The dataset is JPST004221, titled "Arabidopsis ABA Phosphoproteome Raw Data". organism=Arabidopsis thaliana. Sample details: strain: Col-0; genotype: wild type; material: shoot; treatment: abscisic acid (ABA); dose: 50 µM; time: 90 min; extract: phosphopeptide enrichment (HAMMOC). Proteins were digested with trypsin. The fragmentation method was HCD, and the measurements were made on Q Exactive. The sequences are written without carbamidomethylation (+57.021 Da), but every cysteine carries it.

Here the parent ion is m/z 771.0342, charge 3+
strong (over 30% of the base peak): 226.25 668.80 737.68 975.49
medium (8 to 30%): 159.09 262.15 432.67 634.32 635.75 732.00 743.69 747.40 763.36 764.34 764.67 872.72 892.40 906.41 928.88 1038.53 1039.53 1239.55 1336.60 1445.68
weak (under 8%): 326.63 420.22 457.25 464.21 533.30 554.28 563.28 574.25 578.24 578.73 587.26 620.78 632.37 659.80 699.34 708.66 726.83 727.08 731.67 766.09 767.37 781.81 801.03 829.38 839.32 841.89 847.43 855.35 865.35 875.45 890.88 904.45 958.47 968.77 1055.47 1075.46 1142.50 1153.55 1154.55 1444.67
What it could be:
#1 KFSEQNIGAPPSYEEAVSDSR, 0.99
Formula: C99H151N27O37; Theoretical neutral mass: 2310.0764 Da; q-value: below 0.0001
Annotated peaks: 668.80 [y12 2+], 975.49 [b9], 1239.55 [y11], 262.15 [y2], 763.36 [y7], 634.32 [y6], 1336.60 [y12], 892.40 [y8], 563.28 [y5], 574.25 [internal PPSYE], 958.47 [b9-NH3], 464.21 [y4], 1142.50 [y10], 659.80 [y12-H2O 2+], 904.45 [b8], 847.43 [b7], 1055.47 [y9]